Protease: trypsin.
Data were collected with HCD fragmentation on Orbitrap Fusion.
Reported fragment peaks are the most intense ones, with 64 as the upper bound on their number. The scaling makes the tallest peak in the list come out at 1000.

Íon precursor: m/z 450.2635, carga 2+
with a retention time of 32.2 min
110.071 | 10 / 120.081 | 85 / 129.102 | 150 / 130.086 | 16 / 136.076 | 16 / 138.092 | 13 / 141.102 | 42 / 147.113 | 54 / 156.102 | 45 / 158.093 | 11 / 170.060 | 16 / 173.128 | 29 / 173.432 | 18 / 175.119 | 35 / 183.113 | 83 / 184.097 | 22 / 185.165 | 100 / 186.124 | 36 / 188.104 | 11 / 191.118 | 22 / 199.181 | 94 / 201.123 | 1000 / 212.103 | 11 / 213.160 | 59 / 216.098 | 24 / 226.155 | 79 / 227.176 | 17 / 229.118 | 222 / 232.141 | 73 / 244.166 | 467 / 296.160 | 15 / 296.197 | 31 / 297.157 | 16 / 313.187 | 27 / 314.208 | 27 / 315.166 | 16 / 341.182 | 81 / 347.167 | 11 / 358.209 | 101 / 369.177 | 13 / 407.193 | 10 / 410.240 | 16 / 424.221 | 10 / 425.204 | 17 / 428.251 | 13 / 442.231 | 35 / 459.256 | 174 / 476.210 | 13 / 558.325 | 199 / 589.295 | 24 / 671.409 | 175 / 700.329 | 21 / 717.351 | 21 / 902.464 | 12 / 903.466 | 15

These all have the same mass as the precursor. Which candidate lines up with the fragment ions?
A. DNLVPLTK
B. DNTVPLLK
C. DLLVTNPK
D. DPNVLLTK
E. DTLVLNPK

DLLVTNPK, listed as C.

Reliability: 0.99
Ion assignments: {"201.123": "a2", "244.166": "y2", "229.118": "b2", "558.325": "y5", "671.409": "y6", "459.256": "y4", "129.102": "y1-H2O", "358.209": "y3", "185.165": "internal LV-CO", "199.181": "internal LL-CO", "341.182": "y3-NH3", "226.155": "y2-H2O", "213.160": "internal LV", "147.113": "y1", "442.231": "y4-NH3", "314.208": "a3", "216.098": "internal TN", "227.176": "internal LL", "130.086": "y1-NH3", "315.166": "internal VTN", "297.157": "internal VTN-H2O", "428.251": "internal LVTN", "188.104": "internal TN-CO", "212.103": "internal NP"}